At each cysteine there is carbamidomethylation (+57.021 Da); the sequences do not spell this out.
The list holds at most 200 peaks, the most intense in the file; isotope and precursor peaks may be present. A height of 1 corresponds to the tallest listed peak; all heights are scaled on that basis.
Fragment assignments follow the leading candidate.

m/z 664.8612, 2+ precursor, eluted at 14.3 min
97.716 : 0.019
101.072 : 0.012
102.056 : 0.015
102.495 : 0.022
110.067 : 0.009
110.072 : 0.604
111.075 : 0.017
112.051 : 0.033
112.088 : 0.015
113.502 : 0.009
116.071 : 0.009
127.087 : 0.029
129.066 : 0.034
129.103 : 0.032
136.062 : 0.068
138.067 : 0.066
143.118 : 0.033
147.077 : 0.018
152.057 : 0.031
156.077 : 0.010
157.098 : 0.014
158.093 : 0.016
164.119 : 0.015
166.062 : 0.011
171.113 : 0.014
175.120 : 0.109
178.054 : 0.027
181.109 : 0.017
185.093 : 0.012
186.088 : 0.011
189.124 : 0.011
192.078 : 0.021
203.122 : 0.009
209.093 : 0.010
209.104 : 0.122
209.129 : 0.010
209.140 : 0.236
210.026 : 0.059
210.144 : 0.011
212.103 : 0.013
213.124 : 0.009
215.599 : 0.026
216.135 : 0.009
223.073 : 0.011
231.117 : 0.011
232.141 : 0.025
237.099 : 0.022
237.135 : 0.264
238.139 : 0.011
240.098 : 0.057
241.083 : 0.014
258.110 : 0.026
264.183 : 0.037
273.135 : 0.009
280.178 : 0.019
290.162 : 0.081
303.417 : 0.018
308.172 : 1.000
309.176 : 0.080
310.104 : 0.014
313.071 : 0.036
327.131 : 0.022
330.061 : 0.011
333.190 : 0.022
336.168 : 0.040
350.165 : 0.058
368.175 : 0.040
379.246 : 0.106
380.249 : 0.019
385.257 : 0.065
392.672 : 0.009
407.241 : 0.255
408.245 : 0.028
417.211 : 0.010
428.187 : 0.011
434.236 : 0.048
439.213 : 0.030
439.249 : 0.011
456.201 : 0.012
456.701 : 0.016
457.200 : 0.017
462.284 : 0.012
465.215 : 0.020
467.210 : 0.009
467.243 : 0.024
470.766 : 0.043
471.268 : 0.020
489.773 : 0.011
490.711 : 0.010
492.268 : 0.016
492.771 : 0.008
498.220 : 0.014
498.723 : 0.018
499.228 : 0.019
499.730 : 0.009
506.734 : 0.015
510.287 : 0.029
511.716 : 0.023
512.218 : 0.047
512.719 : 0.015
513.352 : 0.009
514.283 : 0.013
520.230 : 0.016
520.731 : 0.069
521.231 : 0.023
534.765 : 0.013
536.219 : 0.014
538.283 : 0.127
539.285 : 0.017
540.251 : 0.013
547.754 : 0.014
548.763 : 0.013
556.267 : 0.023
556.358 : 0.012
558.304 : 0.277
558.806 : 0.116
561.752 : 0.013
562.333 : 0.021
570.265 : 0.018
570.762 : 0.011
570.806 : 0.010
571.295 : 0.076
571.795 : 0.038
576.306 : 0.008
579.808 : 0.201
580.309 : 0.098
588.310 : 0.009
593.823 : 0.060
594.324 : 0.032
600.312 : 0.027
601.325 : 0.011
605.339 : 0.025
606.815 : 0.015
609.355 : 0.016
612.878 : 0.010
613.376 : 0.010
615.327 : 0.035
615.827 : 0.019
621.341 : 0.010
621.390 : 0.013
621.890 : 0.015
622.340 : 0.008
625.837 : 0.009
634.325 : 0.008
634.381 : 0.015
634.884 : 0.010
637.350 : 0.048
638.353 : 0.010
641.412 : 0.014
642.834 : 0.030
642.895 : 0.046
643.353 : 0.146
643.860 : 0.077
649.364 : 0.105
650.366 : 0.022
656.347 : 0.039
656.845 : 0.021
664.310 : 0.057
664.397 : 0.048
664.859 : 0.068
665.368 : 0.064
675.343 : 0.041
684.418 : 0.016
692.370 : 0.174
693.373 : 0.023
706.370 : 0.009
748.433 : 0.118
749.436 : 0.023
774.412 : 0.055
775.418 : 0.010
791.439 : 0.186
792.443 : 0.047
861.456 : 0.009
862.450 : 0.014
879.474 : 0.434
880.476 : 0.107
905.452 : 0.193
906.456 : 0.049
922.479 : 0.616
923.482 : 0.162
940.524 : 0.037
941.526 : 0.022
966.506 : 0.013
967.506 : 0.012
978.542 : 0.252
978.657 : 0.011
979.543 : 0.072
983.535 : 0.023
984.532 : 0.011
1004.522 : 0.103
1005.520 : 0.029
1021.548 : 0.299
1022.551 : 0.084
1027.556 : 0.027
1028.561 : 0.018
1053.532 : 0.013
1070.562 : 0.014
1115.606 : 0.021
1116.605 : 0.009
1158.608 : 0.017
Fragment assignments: y1 at 175.120; y2 at 232.141; y3 at 333.190; y4 at 434.236; y5 at 605.339; y6 at 692.370; y7 at 791.439; y8 at 922.479; y9 at 1021.548; y10 at 1158.608; y10++ at 579.808; y11++ at 615.327; b2 at 171.113; b3 at 308.172; b4 at 407.241; b5 at 538.283; b6 at 637.350; y1-NH3 at 158.093; y4-NH3 at 417.211; y5-NH3 at 588.310; y6-NH3 at 675.343; y7-NH3 at 774.412; y8-NH3 at 905.452; y9-NH3 at 1004.522; y10-H2O++ at 570.806; y10-NH3++ at 571.295; y11-NH3++ at 606.815; b3-H2O at 290.162; b7-H2O at 706.370; a2 at 143.118; a3 at 280.178; a4 at 379.246; a5 at 510.287; a6 at 609.355; precursor-NH3++ at 656.347; precursor++ at 664.859; internal AH-CO at 181.109; internal VM-CO at 203.122; internal AH at 209.104; internal HV-CO at 209.140; internal VM at 231.117; internal HV at 237.135; internal HVM at 368.175; internal AHVM at 439.213; internal HVMV at 467.243; Imm-H at 110.072; Imm-R-NH3 at 112.088; Imm-H M+1 at 111.075; internal HV-CO M+1 at 210.144; internal HV M+1 at 238.139; b3 M+1 at 309.176; a4 M+1 at 380.249; b4 M+1 at 408.245; b5 M+1 at 539.285; y10-NH3++ M+1 at 571.795; y10++ M+1 at 580.309; y11++ M+1 at 615.827; b6 M+1 at 638.353; precursor-NH3++ M+1 at 656.845; y6 M+1 at 693.373; y7-NH3 M+1 at 775.418; y7 M+1 at 792.443; y8-NH3 M+1 at 906.456; y8 M+1 at 923.482; y9-NH3 M+1 at 1005.520; y9 M+1 at 1022.551
Best match: VAHVMVSK(+43.01)TTGR
ID confidence: strong
Modified residues: carbamylation on K8
Molecular formula: C55H97N19O17S
Precursor error: +3.6 ppm
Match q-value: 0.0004
Precursor neutral mass: 1327.708 Da

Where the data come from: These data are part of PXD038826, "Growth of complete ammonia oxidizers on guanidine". Sample origin: Candidatus Nitrospira inopinata. Proteomics of the comammox bacterium Nitrospira inopinata grown on guanidine or ammonium as sole substrate. The design compares protein expression between the two substrate treatments, with replicate cultures. The peptides come from proteins digested with trypsin. Fragment spectra were generated by HCD and measured on Q Exactive HF.